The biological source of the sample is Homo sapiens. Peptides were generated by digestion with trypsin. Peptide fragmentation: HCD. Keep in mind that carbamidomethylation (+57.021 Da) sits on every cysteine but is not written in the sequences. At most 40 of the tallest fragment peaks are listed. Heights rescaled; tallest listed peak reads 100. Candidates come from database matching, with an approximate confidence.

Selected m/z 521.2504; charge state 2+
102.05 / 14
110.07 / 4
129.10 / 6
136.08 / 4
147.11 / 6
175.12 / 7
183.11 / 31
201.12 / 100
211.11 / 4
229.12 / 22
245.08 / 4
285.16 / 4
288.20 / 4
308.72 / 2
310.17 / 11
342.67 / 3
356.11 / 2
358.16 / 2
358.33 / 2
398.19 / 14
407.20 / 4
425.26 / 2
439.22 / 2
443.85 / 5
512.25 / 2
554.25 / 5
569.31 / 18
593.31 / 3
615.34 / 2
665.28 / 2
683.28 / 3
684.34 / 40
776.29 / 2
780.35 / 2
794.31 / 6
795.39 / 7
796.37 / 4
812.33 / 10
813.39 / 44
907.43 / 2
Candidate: DLEN(deam)GSHIR
Est. probability: 99%
Modifications: deamidation on N4
Molecular formula: C42H68N14O17
Calculated monoisotopic mass: 1040.4887 Da
Explained intensity: 74%
Cleavages seen: 6 of 8
Protein: DNA replication licensing factor MCM3 (MCM3, P25205)
Position in protein: 328-336
Protein's organism: Homo sapiens
Observed mass: 1040.486 Da
Order taken from the database: D1-L2, G5-S6
Assigned peaks:
102.05 / 14 immonium E
110.07 / 4 immonium H
129.10 / 6 n/a
136.08 / 4 n/a
147.11 / 6 n/a
175.12 / 7 y1
183.11 / 31 n/a
201.12 / 100 a2
211.11 / 4 b2-H2O
229.12 / 22 b2
245.08 / 4 int. EN(deam)
285.16 / 4 y5++
288.20 / 4 y2
308.72 / 2 n/a
310.17 / 11 n/a
342.67 / 3 y6++
356.11 / 2 n/a
358.16 / 2 b3
358.33 / 2 n/a
398.19 / 14 y7-H2O++
407.20 / 4 y7++
425.26 / 2 y3
439.22 / 2 n/a
443.85 / 5 n/a
512.25 / 2 prec-H2O++
554.25 / 5 n/a
569.31 / 18 y5
593.31 / 3 n/a
615.34 / 2 n/a
665.28 / 2 n/a
683.28 / 3 n/a
684.34 / 40 y6
776.29 / 2 n/a
780.35 / 2 n/a
794.31 / 6 n/a
795.39 / 7 y7-H2O
796.37 / 4 y7-NH3
812.33 / 10 n/a
813.39 / 44 y7
907.43 / 2 n/a